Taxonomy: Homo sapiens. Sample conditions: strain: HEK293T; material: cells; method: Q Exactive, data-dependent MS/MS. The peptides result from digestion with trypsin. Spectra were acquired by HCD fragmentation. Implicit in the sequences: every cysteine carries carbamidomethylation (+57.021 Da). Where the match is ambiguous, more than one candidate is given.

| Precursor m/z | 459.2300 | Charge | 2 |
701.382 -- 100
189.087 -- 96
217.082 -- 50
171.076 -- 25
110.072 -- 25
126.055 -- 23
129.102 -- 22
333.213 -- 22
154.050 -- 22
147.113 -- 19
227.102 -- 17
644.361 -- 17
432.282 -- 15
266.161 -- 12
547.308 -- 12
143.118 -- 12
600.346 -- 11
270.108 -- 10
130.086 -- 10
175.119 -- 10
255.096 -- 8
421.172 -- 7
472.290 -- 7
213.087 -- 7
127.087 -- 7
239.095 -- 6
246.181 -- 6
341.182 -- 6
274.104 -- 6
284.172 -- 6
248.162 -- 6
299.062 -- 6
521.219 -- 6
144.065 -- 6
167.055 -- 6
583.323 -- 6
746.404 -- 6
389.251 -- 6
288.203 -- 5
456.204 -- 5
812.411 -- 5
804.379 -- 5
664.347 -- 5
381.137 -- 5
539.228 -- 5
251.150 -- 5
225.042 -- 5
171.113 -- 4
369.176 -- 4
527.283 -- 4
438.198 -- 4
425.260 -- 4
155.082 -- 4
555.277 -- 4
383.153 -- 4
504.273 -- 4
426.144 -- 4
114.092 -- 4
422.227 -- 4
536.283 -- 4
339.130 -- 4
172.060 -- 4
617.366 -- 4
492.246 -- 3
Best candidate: SEGPDVSVK
Certainty: 90%
Calculated monoisotopic mass: 916.4502 Da | Mass error: -5.1 ppm | Matched intensity: 55% | Neutral mass: 916.445 Da | Order taken from the database: S1-E2
Peaks accounted for:
147.113,y1
246.181,y2
333.213,y3
432.282,y4
547.308,y5
644.361,y6
701.382,y7
217.082,b2
274.104,b3
129.102,y1-H2O
130.086,y1-NH3
812.411,y8-H2O
189.087,a2
127.087,internal GP-CO
155.082,internal GP
213.087,internal PD
270.108,internal GPD
369.176,internal GPDV